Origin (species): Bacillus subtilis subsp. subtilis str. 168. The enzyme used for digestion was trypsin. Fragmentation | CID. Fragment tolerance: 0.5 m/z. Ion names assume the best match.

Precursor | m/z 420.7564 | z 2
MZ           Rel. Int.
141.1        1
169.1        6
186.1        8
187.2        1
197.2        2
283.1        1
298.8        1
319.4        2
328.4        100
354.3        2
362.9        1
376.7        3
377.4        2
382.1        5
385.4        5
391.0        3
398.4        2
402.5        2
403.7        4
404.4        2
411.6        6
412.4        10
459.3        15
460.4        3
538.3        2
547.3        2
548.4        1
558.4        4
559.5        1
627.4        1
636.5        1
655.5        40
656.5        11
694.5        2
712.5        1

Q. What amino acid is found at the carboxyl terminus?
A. Lysine (K)

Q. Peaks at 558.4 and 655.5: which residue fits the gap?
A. The spacing of 97.1 matches proline (P), whose residue mass is 97.1.

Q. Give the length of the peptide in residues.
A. A total of 8 residues.

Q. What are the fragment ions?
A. y4+ at 459.3; y5+ at 558.4; y6+ at 655.5; y6++ at 328.4; b2+ at 186.1; b4+ at 382.1; b7+ at 694.5; b2-NH3+ at 169.1; a4+ at 354.3; y4+ iso1 at 460.4; y5+ iso1 at 559.5; y6+ iso1 at 656.5

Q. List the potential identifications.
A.
1. ANPVGVRK (99%)